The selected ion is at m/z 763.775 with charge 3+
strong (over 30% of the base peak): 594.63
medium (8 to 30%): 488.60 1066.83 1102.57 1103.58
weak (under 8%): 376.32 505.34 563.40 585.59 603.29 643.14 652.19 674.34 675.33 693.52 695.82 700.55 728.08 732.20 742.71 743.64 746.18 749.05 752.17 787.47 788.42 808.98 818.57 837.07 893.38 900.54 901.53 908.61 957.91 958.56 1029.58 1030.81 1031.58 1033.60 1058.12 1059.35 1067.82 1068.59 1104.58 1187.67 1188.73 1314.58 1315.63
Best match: (tmt)-GGMGAALLSDPDK(tmt)IEK(tmt)
Chance of being right: 0.99
Explained intensity: 60%
Backbone bonds with an ion: 6 of 15
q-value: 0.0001
Source protein: tRNA-dihydrouridine(20) synthase [NAD(P)+]-like (DUS2, Q9NX74)
Taxon: Homo sapiens
Observed mass: 2288.303 Da
Peak annotations: 376.32 [y1], 488.60 [y4 2+], 594.63 [y6 2+], 674.34 [b6], 787.47 [b7], 788.42 [b7 isotope], 900.54 [b8], 1102.57 [b10], 1314.58 [b12]

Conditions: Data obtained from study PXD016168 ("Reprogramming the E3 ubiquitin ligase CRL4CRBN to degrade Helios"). The sample was sourced from Homo sapiens. Experimental condition: run type: fraction series; strain: Jurkat; material: cells; health: T-cell acute lymphoblastic leukemia cell line; time: 4 hours; tmt channels: vehicle (DMSO) x3, ALV1 1 µM, ALV2 1 µM; fraction: 3. The digestion used trypsin. Precursors were fragmented using CID; instrument: Orbitrap Fusion Lumos. The fragment scans are low resolution (about ±0.5 m/z).